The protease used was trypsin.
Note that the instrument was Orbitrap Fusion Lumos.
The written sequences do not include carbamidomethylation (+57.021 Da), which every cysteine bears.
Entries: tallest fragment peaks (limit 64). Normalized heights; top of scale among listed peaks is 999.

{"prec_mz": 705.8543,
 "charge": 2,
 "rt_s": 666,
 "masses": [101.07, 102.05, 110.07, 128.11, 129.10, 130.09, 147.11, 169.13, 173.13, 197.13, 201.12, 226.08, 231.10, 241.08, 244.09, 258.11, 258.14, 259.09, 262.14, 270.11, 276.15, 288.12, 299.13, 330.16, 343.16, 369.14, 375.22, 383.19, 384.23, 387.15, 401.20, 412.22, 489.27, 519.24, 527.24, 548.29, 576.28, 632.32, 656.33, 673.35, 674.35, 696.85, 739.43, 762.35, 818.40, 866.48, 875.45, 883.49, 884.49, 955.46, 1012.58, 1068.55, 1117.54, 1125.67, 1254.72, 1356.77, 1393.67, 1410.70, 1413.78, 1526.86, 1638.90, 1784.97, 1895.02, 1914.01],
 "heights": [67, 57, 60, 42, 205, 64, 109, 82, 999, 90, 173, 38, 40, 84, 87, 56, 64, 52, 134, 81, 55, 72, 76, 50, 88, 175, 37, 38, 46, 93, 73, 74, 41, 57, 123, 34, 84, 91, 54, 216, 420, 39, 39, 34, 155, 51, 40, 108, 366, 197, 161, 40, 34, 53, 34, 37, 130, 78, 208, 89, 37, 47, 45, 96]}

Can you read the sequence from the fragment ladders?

The neutral mass calculated from the precursor m/z 705.8543 and charge 2+ is 1409.694 Da.

We read the y series from the C-terminus, starting from water plus a proton (19.018):
y1 147.11: +128.09 = K
y2 276.15: +129.04 = E
y4 519.24: +243.09 = possibly D + Q, or E + N, or G + W (order not shown)
y5 632.32: +113.08 = L/I
y6 818.40: +186.08 = W
y7 955.46: +137.06 = H
y8 1068.55: +113.09 = L/I
From the final y ion to the whole peptide (MH+): 342.15 = an unassigned stretch

Reading the b ions from the N-terminus, with a proton (1.007) as the start:
b2 244.09: +243.08 = possibly D + Q, or E + N, or G + W (order not shown)
b3 343.16: +99.07 = V

That gives <gap 243.08>VLHWL<gap 243.09>EK; these steps do not settle the rest. I and L are not distinguished.

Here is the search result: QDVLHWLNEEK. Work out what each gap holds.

243.08 = QD (calculated 243.086)
243.09 = NE (calculated 243.086)
Whole peptide: calculated 1409.694 Da, measured 1409.694.

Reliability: firm
Peak identities:
147.11: y1
276.15: y2
519.24: y4
632.32: y5
818.40: y6
955.46: y7
1068.55: y8
244.09: b2
343.16: b3
129.10: y1-H2O
130.09: y1-NH3
258.14: y2-H2O
226.08: b2-H2O
576.28: b5-NH3
762.35: b6-NH3
1117.54: b9-H2O
101.07: a1
696.85: precursor-H2O++
1410.70: precursor
102.05: imm E
110.07: imm H